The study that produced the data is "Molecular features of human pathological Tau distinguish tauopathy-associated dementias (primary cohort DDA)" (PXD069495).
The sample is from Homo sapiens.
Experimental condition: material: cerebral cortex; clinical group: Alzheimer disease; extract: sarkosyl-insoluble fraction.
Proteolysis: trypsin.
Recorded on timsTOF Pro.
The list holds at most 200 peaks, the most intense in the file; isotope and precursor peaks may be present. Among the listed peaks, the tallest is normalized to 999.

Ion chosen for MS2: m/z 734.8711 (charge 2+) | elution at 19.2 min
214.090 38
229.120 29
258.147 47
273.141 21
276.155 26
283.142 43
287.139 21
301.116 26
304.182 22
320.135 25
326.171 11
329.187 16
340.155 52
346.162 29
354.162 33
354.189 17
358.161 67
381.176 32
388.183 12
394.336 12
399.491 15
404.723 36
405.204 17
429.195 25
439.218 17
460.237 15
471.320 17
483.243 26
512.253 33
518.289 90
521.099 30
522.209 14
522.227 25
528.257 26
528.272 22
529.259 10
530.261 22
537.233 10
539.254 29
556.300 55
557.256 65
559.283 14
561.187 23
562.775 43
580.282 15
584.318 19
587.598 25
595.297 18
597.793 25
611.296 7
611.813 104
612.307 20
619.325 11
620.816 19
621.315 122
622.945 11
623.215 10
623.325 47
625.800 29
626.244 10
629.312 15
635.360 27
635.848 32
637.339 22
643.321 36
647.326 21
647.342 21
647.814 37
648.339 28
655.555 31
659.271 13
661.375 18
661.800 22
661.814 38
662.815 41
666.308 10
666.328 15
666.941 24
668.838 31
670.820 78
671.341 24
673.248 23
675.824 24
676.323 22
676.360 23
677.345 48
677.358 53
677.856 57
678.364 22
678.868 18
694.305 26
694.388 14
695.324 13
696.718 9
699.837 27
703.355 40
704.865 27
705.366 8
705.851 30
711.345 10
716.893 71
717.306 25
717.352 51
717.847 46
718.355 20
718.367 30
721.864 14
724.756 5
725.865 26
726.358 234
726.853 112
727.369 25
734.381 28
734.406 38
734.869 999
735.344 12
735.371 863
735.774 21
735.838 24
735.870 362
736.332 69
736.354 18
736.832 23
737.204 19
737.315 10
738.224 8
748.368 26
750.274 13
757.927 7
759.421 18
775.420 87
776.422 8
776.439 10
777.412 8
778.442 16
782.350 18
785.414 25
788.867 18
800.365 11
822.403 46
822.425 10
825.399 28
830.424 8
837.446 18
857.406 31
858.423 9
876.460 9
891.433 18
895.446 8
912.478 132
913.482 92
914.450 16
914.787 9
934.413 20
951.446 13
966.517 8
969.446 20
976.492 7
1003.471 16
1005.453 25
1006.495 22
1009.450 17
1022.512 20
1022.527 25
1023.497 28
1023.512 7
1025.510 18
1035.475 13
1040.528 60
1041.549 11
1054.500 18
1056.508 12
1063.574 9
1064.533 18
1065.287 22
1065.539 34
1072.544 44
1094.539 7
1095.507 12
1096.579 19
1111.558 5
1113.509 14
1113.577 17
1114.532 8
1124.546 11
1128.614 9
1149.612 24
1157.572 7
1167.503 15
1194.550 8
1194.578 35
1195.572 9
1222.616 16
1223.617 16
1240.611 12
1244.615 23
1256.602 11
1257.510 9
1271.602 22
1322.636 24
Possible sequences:
* N[+0.9840]LEAQHKELEEK 99%
Modified residues: deamidation on N1 | Explained intensity: 55% | Bonds covered: 11 of 11 | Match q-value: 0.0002 | Protein: Septin-7 (SEPTIN7, Q16181) | Position in protein: 389-400 | Species: Homo sapiens | Precursor neutral mass: 1467.728 Da | Stretches of unproven order: none
Annotation: b_2+ = 229.120, y_2-H2O+ = 258.147, y_2+ = 276.155, b_3-H2O+ = 340.155, b_3+ = 358.161, y_3+ = 405.204, b_4+ = 429.195, y_8-NH3++ = 512.253, y_4+ = 518.289, a_5+ = 529.259, b_5-H2O+ = 539.254, y_9++ = 556.300, b_5+ = 557.256, y_10-H2O++ = 611.813, y_10++ = 620.816, y_5-H2O+ = 629.312, y_5+ = 647.326, b_11++ = 661.814, y_11-NH3++ = 668.838, y_11++ = 677.358, y_11++ isotope = 677.856, b_6+ = 694.305, p-H2O++ = 725.865, p-NH3++ = 726.358, p-NH3++ isotope = 726.853, p++ = 734.869, p++ isotope = 735.371, p++ 2nd isotope = 735.870, y_6+ = 775.420, y_6+ isotope = 776.422, b_7+ = 822.403, y_7-NH3+ = 895.446, y_7+ = 912.478, y_7+ isotope = 913.482, b_8-NH3+ = 934.413, b_8+ = 951.446, y_8-H2O+ = 1022.527, y_8-NH3+ = 1023.497, y_8+ = 1040.528, b_9+ = 1064.533, y_9-NH3+ = 1094.539, y_9+ = 1111.558, y_10-H2O+ = 1222.616, y_10-H2O+ isotope = 1223.617, y_10+ = 1240.611, b_11+ = 1322.636